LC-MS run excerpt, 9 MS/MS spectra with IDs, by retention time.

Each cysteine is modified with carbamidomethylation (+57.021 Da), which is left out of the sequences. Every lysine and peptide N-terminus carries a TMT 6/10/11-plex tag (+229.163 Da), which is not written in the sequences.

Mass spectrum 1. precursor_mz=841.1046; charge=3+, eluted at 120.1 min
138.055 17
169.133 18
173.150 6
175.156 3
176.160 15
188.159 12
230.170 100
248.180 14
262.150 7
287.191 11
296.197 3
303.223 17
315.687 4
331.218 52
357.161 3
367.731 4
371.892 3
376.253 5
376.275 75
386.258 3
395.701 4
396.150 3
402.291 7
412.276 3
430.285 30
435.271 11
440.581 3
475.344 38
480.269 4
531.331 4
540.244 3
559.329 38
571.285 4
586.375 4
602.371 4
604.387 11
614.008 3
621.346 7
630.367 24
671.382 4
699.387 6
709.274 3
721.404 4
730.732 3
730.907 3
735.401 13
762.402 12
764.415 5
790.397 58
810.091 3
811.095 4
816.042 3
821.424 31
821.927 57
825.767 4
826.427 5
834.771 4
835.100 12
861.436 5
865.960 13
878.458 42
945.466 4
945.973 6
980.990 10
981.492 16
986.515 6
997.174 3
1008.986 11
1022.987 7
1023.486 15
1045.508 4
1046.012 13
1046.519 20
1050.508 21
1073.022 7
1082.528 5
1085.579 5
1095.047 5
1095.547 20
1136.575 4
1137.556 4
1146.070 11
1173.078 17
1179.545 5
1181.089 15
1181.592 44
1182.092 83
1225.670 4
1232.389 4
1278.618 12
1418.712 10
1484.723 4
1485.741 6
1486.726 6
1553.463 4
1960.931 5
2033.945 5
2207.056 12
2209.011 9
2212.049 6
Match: TVEACPVVRVEGDNCEVK as its M+2 isotope
Match probability: 0.99
Fragment annotation: 230.17 tag ion | 296.20 int(PVV) | 303.22 a1 | 331.22 b1 | 357.16 int(CPV) | 376.28 y1 | 402.29 a2 | 412.28 b2-H2O | 430.29 b2 | 475.34 y2 | 531.33 a3 | 559.33 b3 | 586.38 y3-H2O | 602.37 a4 | 604.39 y3 | 621.35 b9^2 | 630.37 b4 | 735.40 b11^2 | 762.40 a5 | 764.42 y4 | 790.40 b5 | 821.42 b13^2 | 821.93 b13^2 13C | 861.44 y5-NH3 | 878.46 y5 | 945.47 y14^2 | 945.97 y14^2 13C | 980.99 y15^2 | 981.49 y15^2 13C | 986.52 b7 | 1022.99 b16^2 | 1023.49 b16^2 13C | 1045.51 y16^2 | 1046.01 y16^2 13C | 1046.52 y16^2 13C2 | 1050.51 y7 | 1085.58 b8 | 1095.05 y17^2 | 1095.55 y17^2 13C | 1179.55 y8 | 1278.62 y9

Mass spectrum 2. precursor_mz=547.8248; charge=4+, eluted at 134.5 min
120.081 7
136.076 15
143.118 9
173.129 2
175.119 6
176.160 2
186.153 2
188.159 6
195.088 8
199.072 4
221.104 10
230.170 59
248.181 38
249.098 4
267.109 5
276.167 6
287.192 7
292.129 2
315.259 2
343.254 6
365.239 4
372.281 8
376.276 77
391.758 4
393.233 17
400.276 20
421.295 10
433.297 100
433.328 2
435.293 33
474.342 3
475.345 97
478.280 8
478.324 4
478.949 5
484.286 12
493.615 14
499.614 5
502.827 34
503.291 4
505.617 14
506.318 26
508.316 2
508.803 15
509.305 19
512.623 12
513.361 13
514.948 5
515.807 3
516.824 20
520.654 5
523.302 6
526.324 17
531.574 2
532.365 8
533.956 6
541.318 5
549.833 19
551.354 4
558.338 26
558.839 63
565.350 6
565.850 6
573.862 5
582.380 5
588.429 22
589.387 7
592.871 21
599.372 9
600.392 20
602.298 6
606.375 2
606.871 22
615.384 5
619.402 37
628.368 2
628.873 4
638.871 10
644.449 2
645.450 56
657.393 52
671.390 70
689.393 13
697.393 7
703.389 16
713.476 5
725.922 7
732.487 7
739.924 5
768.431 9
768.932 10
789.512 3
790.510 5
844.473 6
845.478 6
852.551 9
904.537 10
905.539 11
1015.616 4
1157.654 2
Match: GLLSIRYPM(ox)EHGIVK as its M+1 isotope
Match probability: 0.98
Fragment annotation: 136.08 Y immonium | 230.17 tag ion | 287.19 b1 | 372.28 a2 | 376.28 y1 | 391.76 y5^2 | 400.28 b2 | 435.29 b6^2 | 475.35 y2 | 508.32 b7-NH3^2 | 513.36 b3 | 514.95 b11^3 | 516.82 b7^2 | 531.57 p-CH4SO^4 | 533.96 b12^3 | 565.35 b8^2 | 565.85 b8^2 13C | 582.38 b4-H2O | 588.43 y3 | 600.39 b4 | 638.87 b9^2 | 645.45 y4 | 703.39 b10^2 | 713.48 b5 | 852.55 b6-NH3 | 1015.62 b7-NH3

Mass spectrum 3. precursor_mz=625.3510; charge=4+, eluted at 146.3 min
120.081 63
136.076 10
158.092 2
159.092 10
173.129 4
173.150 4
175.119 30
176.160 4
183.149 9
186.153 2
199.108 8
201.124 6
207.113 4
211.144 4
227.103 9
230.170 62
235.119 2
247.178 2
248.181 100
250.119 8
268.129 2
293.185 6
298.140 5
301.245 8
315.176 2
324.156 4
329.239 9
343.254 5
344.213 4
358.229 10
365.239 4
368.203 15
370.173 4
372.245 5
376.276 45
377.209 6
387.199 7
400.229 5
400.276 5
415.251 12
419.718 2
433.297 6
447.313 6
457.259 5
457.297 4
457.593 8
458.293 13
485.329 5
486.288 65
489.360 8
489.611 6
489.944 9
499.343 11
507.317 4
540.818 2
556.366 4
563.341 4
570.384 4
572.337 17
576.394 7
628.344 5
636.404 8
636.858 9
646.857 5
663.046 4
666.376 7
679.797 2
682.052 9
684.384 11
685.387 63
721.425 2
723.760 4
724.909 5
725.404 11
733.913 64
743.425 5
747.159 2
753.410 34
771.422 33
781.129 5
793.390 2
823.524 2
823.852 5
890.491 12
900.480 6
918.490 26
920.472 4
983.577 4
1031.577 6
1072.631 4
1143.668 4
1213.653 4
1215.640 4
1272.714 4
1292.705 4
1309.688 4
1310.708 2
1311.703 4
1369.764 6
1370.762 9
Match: QGAPTSFLPPEASQLKPDR as its M+1 isotope
Match probability: 0.99
Fragment annotation: 120.08 F immonium | 158.09 y1-NH3 | 175.12 y1 | 183.15 int(LP-CO) | 199.11 int(PT) | 211.14 int(LP) | 227.10 int(PE) | 230.17 tag ion | 298.14 int(PEA) | 324.16 int(PPE) | 358.23 b1 | 370.17 y3-NH3 | 387.20 y3 | 415.25 b2 | 457.26 y10^3 | 457.59 y10^3 13C | 458.29 a3 | 486.29 b3 | 489.61 y11^3 | 489.94 y11^3 13C | 572.34 y8^2 | 628.34 y9-NH3^2 | 636.86 y9^2 | 666.38 b5-H2O | 684.38 b5 | 685.39 y10^2 | 724.91 y11-H2O^2 | 725.40 y11-NH3^2 | 733.91 y11^2 | 743.43 a6 | 753.41 b6-H2O | 771.42 b6 | 890.49 a7 | 900.48 b7-H2O | 918.49 b7 | 1031.58 b8 | 1072.63 y7 | 1143.67 y8 | 1272.71 y9 | 1369.76 y10 | 1370.76 y10 13C

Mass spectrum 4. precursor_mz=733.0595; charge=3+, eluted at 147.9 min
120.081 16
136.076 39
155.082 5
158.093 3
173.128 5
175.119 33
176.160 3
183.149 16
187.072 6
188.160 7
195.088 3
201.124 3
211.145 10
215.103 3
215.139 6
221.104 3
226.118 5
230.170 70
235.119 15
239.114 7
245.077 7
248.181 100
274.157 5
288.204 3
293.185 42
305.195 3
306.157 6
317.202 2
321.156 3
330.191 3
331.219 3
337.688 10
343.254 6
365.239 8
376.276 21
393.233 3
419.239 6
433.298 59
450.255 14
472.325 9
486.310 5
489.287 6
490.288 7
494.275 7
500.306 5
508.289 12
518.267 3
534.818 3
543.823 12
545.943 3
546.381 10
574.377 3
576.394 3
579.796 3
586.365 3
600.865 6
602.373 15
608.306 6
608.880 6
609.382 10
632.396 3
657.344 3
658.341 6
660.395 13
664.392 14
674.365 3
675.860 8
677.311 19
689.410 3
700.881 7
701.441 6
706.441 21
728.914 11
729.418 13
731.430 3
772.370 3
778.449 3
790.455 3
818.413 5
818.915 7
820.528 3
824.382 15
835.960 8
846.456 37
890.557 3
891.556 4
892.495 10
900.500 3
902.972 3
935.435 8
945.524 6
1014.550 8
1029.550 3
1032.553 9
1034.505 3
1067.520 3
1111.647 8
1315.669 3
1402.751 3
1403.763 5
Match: YGPIADVSIVYDQQSRR as its M+1 isotope
Match probability: 0.99
Fragment annotation: 136.08 Y immonium | 158.09 y1-NH3 | 175.12 y1 | 230.17 tag ion | 331.22 y2 | 337.69 y5^2 | 365.24 a1 | 393.23 b1 | 450.26 b2 | 632.40 a4 | 657.34 y5-NH3 | 658.34 y5-NH3 13C | 660.40 b4 | 674.37 y5 | 675.86 y11^2 | 731.43 b5 | 772.37 y6-NH3 | 846.46 b6 | 935.44 y7-NH3 | 945.52 b7 | 1014.55 b8-H2O | 1032.55 b8 | 1034.51 y8-NH3

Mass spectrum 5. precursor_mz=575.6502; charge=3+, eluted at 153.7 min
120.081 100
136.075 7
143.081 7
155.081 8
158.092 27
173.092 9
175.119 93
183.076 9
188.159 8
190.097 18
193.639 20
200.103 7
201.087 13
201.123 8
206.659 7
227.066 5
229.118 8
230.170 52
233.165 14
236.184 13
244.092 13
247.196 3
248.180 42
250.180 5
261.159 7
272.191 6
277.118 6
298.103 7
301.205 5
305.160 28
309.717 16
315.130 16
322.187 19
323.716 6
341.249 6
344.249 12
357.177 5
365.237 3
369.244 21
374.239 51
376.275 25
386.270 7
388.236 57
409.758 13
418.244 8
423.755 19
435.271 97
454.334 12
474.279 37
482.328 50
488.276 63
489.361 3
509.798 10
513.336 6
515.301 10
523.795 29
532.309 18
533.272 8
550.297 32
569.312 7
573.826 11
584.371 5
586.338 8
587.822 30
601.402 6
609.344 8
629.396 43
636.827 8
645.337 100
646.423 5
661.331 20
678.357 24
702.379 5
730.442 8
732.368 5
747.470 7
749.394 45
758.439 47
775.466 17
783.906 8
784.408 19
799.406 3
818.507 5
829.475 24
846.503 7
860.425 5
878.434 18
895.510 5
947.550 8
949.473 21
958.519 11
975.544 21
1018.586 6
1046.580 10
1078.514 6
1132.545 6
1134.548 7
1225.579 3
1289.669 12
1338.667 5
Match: RLFEAEAQDLFR as its M+1 isotope
Match probability: 0.99
Fragment annotation: 120.08 F immonium | 158.09 y1-NH3 | 173.09 int(EA-CO) | 175.12 y1 | 183.08 int(EA-H2O) | 193.64 b1^2 | 200.10 int(AQ) | 201.09 int(EA) | 201.12 int(DL-CO) | 229.12 int(DL) | 230.17 tag ion | 233.17 int(LF-CO) | 244.09 int(QD) | 250.18 b2^2 | 261.16 int(LF) | 277.12 int(FE) | 305.16 y2-NH3 | 315.13 int(AQD) | 322.19 y2 | 323.72 b3^2 | 357.18 int(QDL) | 386.27 b1 | 388.24 b4^2 | 418.24 y3-NH3 | 423.76 b5^2 | 435.27 y3 | 482.33 b2-NH3 | 488.28 b6^2 | 523.80 b7^2 | 533.27 y4-NH3 | 550.30 y4 | 569.31 p-H2O^3 | 587.82 b8^2 | 629.40 b3-NH3 | 636.83 b9-NH3^2 | 645.34 b9^2 | 646.42 b3 | 661.33 y5-NH3 | 678.36 y5 | 732.37 y6-NH3 | 747.47 a4 | 749.39 y6 | 758.44 b4-NH3 | 775.47 b4 | 818.51 a5 | 829.48 b5-NH3 | 846.50 b5 | 860.43 y7-H2O | 878.43 y7 | 947.55 a6 | 949.47 y8 | 958.52 b6-NH3 | 975.54 b6 | 1018.59 a7 | 1046.58 b7 | 1078.51 y9 | 1225.58 y10 | 1289.67 b9 | 1338.67 y11

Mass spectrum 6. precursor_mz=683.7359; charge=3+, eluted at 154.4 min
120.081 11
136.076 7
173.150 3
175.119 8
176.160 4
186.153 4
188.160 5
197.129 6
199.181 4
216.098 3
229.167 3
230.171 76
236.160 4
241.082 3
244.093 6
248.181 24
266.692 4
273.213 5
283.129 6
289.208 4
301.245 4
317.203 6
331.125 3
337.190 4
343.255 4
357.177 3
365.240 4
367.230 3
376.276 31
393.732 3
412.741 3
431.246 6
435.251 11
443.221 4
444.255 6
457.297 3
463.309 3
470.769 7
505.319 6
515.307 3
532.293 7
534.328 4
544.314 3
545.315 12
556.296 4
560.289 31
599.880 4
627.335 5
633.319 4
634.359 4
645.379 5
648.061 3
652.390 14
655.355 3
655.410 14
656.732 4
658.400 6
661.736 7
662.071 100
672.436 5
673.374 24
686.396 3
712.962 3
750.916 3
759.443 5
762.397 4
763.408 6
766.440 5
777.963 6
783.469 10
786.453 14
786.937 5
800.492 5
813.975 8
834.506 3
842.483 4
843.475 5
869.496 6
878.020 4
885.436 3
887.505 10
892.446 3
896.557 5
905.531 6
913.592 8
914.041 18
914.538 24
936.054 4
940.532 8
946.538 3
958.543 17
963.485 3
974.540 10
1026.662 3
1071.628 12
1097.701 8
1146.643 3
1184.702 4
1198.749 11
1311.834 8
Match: SNEILTAIIQGM(ox)RK as its M+1 isotope
Match probability: 0.99
Fragment annotation: 230.17 tag ion | 266.69 y2^2 | 289.21 a1 | 317.20 b1 | 357.18 int(NEI) | 376.28 y1 | 431.25 b2 | 532.29 a3 | 560.29 b3 | 645.38 a4 | 662.07 p-CH4SO^3 | 672.44 y4-CH4SO | 673.37 b4 | 786.45 b5 | 800.49 y5-CH4SO | 869.50 b6-H2O | 887.51 b6 | 940.53 b7-H2O | 958.54 b7 | 1026.66 y7-CH4SO | 1071.63 b8 | 1097.70 y8-CH4SO | 1184.70 b9 | 1198.75 y9-CH4SO | 1311.83 y10-CH4SO

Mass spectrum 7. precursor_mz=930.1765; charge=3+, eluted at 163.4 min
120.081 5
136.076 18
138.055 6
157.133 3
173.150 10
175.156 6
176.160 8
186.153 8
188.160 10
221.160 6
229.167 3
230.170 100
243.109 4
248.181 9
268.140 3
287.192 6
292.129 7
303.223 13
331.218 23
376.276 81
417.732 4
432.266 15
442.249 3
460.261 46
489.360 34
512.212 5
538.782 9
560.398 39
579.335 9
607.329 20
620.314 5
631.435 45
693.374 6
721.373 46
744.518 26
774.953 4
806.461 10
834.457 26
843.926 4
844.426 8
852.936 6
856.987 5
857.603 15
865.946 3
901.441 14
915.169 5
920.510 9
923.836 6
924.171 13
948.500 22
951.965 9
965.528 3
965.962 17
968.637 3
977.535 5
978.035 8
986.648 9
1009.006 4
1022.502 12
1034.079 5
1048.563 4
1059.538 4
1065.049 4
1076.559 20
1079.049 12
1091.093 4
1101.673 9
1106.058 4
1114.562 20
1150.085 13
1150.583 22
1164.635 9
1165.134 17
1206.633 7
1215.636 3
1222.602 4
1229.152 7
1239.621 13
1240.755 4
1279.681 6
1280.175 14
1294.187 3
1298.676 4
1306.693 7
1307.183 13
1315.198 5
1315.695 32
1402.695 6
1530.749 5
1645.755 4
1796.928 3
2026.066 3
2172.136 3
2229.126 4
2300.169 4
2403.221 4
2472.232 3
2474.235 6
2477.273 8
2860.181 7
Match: TEFNLNQYYQRDELLAAIK as its M+1 isotope
Match probability: 0.99
Fragment annotation: 120.08 F immonium | 136.08 Y immonium | 230.17 tag ion | 243.11 int(NQ) | 292.13 int(QY) | 303.22 a1 | 331.22 b1 | 376.28 y1 | 432.27 a2 | 442.25 b2-H2O | 460.26 b2 | 489.36 y2 | 560.40 y3 | 579.34 a3 | 607.33 b3 | 631.44 y4 | 693.37 a4 | 721.37 b4 | 744.52 y5 | 774.95 y11^2 | 806.46 a5 | 834.46 b5 | 843.93 b11^2 | 844.43 b11^2 13C | 857.60 y6 | 901.44 b12^2 | 920.51 y13^2 | 923.84 p-H2O^3 | 924.17 p-NH3^3 | 948.50 b6 | 965.96 b13^2 | 968.64 y7-H2O | 977.54 y14^2 | 978.04 y14^2 13C | 986.65 y7 | 1022.50 b14^2 | 1034.08 y15^2 | 1048.56 a7 | 1059.54 b7-NH3 | 1076.56 b7 | 1079.05 b15^2 | 1091.09 y16^2 | 1101.67 y8 | 1106.06 b16-NH3^2 | 1114.56 b16^2 | 1150.09 b17^2 | 1150.58 b17^2 13C | 1164.64 y17^2 | 1165.13 y17^2 13C | 1206.63 b18^2 | 1222.60 b8-NH3 | 1229.15 y18^2 | 1239.62 b8 | 1240.76 y9-NH3 | 1402.70 b9 | 1530.75 b10

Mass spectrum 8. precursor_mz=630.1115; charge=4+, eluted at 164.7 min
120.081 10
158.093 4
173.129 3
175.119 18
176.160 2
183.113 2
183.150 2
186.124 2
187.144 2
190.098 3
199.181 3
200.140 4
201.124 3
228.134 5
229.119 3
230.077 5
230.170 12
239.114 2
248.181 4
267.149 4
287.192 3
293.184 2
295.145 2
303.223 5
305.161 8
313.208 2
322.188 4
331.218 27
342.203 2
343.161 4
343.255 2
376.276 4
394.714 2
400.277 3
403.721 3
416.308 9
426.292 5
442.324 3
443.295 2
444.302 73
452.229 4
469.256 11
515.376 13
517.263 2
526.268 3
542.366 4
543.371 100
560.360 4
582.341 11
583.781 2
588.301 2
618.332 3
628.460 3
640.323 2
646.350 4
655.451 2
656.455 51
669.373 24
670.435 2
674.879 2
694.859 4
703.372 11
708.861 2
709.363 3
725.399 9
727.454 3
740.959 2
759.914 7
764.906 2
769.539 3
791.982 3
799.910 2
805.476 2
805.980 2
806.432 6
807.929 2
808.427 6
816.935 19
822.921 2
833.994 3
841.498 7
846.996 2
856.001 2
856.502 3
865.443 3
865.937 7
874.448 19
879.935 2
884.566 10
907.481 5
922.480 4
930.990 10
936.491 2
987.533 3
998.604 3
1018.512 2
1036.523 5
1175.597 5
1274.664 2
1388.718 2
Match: TLVLLDNLNVRETHSLFFR as its M+1 isotope
Match probability: 0.99
Fragment annotation: 120.08 F immonium | 158.09 y1-NH3 | 173.13 int(SL-CO) | 175.12 y1 | 183.11 int(SL-H2O) | 200.14 int(NL-CO) | 201.12 int(SL) | 228.13 int(NL) | 229.12 int(LD) | 230.08 int(DN) | 230.17 tag ion | 239.11 int(TH) | 267.15 int(FF-CO) | 295.15 int(FF) | 303.22 a1 | 305.16 y2-NH3 | 322.19 y2 | 331.22 b1 | 342.20 int(LLD) | 343.16 int(LDN) | 394.71 y6-H2O^2 | 403.72 y6^2 | 416.31 a2 | 426.29 b2-H2O | 444.30 b2 | 452.23 y3-NH3 | 469.26 y3 | 515.38 a3 | 543.37 b3 | 582.34 y4 | 588.30 y9-NH3^2 | 628.46 a4 | 646.35 y10^2 | 656.46 b4 | 669.37 y5 | 694.86 y11-NH3^2 | 703.37 y11^2 | 740.96 b11^2 | 759.91 y12^2 | 769.54 b5 | 805.48 b12^2 | 805.98 b12^2 13C | 806.43 y6 | 807.93 y13-H2O^2 | 808.43 y13-NH3^2 | 816.94 y13^2 | 847.00 b13-H2O^2 | 856.00 b13^2 | 856.50 b13^2 13C | 865.44 y14-H2O^2 | 865.94 y14-NH3^2 | 874.45 y14^2 | 884.57 b6 | 907.48 y7 | 922.48 y15-NH3^2 | 930.99 y15^2 | 987.53 y16^2 | 998.60 b7 | 1018.51 y8-H2O | 1036.52 y8 | 1175.60 y9-NH3 | 1274.66 y10-NH3 | 1388.72 y11-NH3

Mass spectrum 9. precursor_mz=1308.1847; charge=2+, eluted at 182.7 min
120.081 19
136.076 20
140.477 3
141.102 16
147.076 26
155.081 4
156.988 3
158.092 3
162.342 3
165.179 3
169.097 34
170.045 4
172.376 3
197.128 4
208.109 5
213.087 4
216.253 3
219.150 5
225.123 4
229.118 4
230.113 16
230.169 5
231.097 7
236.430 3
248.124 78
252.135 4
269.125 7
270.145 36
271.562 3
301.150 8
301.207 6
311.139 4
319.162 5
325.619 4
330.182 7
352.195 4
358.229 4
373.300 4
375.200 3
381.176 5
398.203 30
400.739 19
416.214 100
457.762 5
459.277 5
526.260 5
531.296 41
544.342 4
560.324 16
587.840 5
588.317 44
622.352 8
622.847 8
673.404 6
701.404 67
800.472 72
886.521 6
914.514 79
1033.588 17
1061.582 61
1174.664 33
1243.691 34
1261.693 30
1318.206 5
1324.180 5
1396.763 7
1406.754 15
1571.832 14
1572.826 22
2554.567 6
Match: AGTELVNFLSYFVELGTQPATQ as its M+1 isotope
Match probability: 0.99
Fragment annotation: 120.08 F immonium | 136.08 Y immonium | 141.10 int(PA-CO) | 147.08 y1 | 169.10 int(PA) | 229.12 int(VE) | 230.11 y2-H2O | 230.17 tag ion | 231.10 y2-NH3 | 248.12 y2 | 252.14 int(PAT-H2O) | 270.15 int(PAT) | 301.15 y3-H2O | 301.21 b1 | 311.14 int(YF) | 319.16 y3 | 358.23 b2 | 375.20 int(NFL) | 398.20 y4-H2O | 416.21 y4 | 459.28 b3 | 526.26 y5-H2O | 560.32 a4 | 588.32 b4 | 673.40 a5 | 701.40 b5 | 800.47 b6 | 886.52 a7 | 914.51 b7 | 1033.59 a8 | 1061.58 b8 | 1174.66 b9 | 1243.69 b10-H2O | 1261.69 b10 | 1406.75 b11-H2O | 1571.83 b12 | 1572.83 b12 13C

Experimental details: The biological source of the sample is Homo sapiens. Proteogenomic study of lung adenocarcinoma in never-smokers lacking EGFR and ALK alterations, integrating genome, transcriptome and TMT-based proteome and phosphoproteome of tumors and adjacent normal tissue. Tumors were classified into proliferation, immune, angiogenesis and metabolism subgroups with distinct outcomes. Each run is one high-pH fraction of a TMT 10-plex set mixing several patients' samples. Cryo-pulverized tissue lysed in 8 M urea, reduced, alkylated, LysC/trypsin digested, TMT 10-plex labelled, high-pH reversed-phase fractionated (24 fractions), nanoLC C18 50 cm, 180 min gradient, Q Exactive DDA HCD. Conditions of this sample: material: lung tissue; clinical group: never-smoker lung adenocarcinoma without EGFR or ALK alteration; extract: tryptic peptides, high-pH reversed-phase fraction, global proteome; fraction: 24. The proteins underwent trypsin digestion. The spectra come from Q Exactive, and fragmentation was by HCD.